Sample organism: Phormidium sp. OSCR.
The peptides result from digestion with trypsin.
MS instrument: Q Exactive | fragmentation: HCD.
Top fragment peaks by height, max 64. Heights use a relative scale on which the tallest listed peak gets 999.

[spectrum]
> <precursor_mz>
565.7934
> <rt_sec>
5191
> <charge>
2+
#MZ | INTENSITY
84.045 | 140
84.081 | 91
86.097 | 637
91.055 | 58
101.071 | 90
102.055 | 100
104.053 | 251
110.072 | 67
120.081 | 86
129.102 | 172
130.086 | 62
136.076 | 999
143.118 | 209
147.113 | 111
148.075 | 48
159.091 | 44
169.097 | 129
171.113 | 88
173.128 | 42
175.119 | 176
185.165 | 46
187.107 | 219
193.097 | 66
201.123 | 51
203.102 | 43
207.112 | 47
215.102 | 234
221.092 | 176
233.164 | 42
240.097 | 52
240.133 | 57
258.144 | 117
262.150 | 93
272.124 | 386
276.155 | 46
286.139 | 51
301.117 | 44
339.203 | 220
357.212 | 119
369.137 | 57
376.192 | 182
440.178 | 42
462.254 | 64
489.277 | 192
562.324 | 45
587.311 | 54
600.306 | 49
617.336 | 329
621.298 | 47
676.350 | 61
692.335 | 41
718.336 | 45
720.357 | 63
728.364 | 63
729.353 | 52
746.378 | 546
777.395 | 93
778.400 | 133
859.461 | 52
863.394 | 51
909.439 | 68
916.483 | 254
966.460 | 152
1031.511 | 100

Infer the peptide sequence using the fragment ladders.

Precursor m/z 565.7934 at 2+ works out to 1129.572 Da neutral mass.

Stepping through the y ions from the C-terminus, beginning from water plus a proton (19.018):
y1 175.119: +156.101 = R
y2 262.150: +87.031 = S
y3 376.192: +114.042 = N
y4 489.277: +113.085 = L/I
y5 617.336: +128.059 = Q
y6 746.378: +129.042 = E
y7 859.461: +113.083 = L/I
y8 916.483: +57.022 = G
y9 1031.511: +115.028 = D
From the final y ion to the full peptide (MH+): 99.07 = V

b ions read from the N-terminal end; the starting point is a proton (1.007):
b2 215.102: +214.095 = tentatively D + V, order unknown
b3 272.124: +57.022 = G

With a calculated mass of 1129.573 Da, VDGLEQLNSR is the matched peptide. Caveat: nothing in these steps tells L from I.

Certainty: 99%
Fragment assignments:
84.05	imm E-H2O
86.10	imm L/I
101.07	imm Q
102.06	imm E
143.12	internal GL-CO
171.11	internal GL
175.12	y1
187.11	a2
215.10	b2
262.15	y2
272.12	b3
286.14	internal DGL
376.19	y3
489.28	y4
600.31	y5-NH3
617.34	y5
728.36	y6-H2O
729.35	y6-NH3
746.38	y6
859.46	y7
916.48	y8
1031.51	y9